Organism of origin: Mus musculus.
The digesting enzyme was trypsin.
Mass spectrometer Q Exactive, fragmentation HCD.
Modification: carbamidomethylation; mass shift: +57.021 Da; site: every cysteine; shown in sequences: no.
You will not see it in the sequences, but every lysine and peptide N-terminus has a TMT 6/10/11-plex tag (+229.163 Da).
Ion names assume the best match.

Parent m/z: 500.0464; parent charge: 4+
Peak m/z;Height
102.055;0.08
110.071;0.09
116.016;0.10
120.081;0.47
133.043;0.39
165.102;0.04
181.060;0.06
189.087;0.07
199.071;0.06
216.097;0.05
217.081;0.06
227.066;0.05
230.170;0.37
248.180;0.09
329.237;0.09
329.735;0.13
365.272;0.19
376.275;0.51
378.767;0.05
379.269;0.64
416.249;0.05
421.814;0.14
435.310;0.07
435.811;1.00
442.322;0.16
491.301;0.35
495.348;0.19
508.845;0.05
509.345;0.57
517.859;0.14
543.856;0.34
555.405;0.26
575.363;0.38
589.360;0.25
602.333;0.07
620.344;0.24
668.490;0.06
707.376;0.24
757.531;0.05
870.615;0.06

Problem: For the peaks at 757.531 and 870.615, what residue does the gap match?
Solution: The gap equals 113.084 and corresponds to leucine or isoleucine (L/I), which has a residue mass of 113.084.

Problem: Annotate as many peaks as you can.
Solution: 102.06 -> imm E | 120.08 -> imm F | 133.04 -> imm C(cam) | 189.09 -> internal-SE-CO | 199.07 -> internal-SE-H2O | 217.08 -> internal-SE | 230.17 -> tag ion | 329.74 -> b2(2+) | 376.28 -> y1 | 379.27 -> b3(2+) | 435.81 -> b4(2+) | 491.30 -> y2 | 509.35 -> b5(2+) | 589.36 -> b6(2+) | 602.33 -> y3-H2O | 620.34 -> y3 | 707.38 -> y4 | 757.53 -> b3 | 870.62 -> b4

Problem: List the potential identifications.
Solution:
  KAVLFCLSEDK (confidence 99%)

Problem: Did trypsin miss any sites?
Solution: 1, located after K1.

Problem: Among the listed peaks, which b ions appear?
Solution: b2, b3, b4, b5 and b6.